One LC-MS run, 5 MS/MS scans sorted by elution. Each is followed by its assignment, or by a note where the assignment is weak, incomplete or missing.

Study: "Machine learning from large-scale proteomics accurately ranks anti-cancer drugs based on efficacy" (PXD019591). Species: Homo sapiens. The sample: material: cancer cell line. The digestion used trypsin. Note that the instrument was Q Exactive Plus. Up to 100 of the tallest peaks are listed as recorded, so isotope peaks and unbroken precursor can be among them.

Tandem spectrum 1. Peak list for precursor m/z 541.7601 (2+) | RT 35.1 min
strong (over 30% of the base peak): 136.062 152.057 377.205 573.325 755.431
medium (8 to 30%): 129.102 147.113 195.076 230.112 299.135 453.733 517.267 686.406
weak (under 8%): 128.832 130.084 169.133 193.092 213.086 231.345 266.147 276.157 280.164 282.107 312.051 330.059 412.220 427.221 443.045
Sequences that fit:
- TQS[Phospho]LPVTEK, probability 99%
Modified residues: phosphorylation on S3
Stretches of unproven order: T1-Q2, P5-V6
Peak identities: 573.33 [y5] | 755.43 [y7-H3PO4] | 377.21 [y3] | 230.11 [b2] | 299.14 [b3-H3PO4] | 129.10 [y1-H2O] | 147.11 [y1] | 686.41 [y6] | 130.08 [y1-NH3] | 412.22 [b4-H3PO4] | 213.09 [b2-NH3] | 427.22 [PVTE internal] | 276.16 [y2]

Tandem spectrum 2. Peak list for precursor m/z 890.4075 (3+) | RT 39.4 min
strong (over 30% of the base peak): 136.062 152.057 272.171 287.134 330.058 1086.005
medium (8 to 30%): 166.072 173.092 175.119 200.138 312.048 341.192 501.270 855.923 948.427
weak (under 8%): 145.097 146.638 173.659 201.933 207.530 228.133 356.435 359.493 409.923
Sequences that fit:
- TANLTGTDSPETDASASLQQNKS[Phospho]PR, probability 90%
Modified residues: phosphorylation on S23
Stretches of unproven order: T1-A2, L4-T5, G6-D8, S9-S23
Peak identities: 272.17 [y2] | 287.13 [b3] | 948.43 [y17^2] | 855.92 [y16-H3PO4^2] | 341.19 [y3-H3PO4] | 173.09 [b2] | 175.12 [y1] | 501.27 [b5] | 145.10 [a2]

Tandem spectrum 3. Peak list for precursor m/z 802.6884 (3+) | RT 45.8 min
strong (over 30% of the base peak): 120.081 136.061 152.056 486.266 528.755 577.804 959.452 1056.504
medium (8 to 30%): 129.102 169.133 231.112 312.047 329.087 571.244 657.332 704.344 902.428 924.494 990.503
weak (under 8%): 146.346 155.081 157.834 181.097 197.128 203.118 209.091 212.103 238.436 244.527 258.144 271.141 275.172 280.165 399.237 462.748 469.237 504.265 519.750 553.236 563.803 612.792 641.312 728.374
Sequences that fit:
- FT[Phospho]PVASKFS[Phospho]PGAPGGSGSQPNQK, probability 85%
- FT[Phospho]PVAS[Phospho]KFSPGAPGGSGSQPNQK, probability 5%
The doubt is over which residue is modified.
Modified residues: phosphorylation on T2 and phosphorylation on S9
Stretches of unproven order: F1-T2, P3-S9, P10-A12, G15-Q19, P20-N21, Q22-K23
Peak identities, assuming the first: 1056.50 [y11] | 528.76 [y11^2] | 486.27 [y4] | 120.08 [imm F] | 959.45 [y10] | 231.11 [b2-H3PO4] | 169.13 [PV-CO internal] | 329.09 [b2] | 990.50 [y21-H3PO4^2] | 129.10 [y1-H2O] | 902.43 [y9] | 641.31 [y14^2] | 519.75 [y11-H2O^2] | 155.08 [PG internal] | 469.24 [y4-NH3] | 197.13 [PV internal] | 212.10 [PN internal] | 258.14 [y2-NH3] | 275.17 [y2]

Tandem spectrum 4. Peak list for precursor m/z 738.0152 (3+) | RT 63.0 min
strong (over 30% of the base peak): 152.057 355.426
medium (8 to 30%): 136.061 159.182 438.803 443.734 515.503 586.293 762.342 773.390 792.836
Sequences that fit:
- TM[Oxidation]SPIQVLAVTGSASS[Phospho]PEQGR, probability 35%
- TM[Oxidation]SPIQVLAVTGSAS[Phospho]SPEQGR, probability 10%
- TM[Oxidation]SPIQVLAVTGS[Phospho]ASSPEQGR, probability 5%
- other, probability 50%
The doubt is over which residue is modified.
Peak identities, assuming the first: 586.29 [y5] | 773.39 [b7]

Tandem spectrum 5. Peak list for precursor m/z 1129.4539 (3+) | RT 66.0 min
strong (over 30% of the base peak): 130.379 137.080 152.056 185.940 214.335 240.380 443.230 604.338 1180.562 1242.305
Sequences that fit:
- LPPTFFC[Carbamidomethyl]GVC[Carbamidomethyl]S[Phospho]DTDEDNGNGEDFQSELQK, probability 25%
- LPPT[Phospho]FFC[Carbamidomethyl]GVC[Carbamidomethyl]SDTDEDNGNGEDFQSELQK, probability 20%
- LPPTFFC[Carbamidomethyl]GVC[Carbamidomethyl]SDT[Phospho]DEDNGNGEDFQSELQK, probability 15%
- other, probability 40%
The doubt is over which residue is modified.
Peak identities, assuming the first: 1180.56 [y10] | 604.34 [y5] | 443.23 [PPTF internal]